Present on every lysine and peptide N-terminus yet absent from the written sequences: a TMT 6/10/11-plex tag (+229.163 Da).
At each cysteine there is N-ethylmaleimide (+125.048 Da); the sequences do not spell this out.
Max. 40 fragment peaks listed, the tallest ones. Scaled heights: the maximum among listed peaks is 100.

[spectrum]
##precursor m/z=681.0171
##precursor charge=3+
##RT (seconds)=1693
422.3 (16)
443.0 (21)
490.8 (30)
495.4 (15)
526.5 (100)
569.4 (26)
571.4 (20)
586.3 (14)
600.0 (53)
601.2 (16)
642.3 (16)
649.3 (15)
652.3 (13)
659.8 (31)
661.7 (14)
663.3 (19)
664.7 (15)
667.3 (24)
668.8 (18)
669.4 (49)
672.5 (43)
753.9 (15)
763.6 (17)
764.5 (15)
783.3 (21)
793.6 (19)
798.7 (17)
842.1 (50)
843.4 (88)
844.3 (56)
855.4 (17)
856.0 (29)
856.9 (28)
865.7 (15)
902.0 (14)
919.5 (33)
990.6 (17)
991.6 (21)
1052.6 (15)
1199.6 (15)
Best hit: GGADAPGPAGAFPASAASSPR
Confidence: 0.60
Annotated peaks: 526.5 is b11^2+, 843.4 is y9, 844.3 is y9 13C, 600.0 is b12^2+, 842.1 is b18^2+, 672.5 is y15^2+, 490.8 is b10^2+, 990.6 is y10, 798.7 is b17^2+, 422.3 is y9^2+, 753.9 is b16-18^2+

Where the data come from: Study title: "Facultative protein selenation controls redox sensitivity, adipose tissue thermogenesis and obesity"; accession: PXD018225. Sample organism: Mus musculus. Proteolysis was carried out with trypsin. Fragmentation by CID; spectra measured on LTQ Orbitrap Velos. The fragment scans are low resolution (about ±0.5 m/z).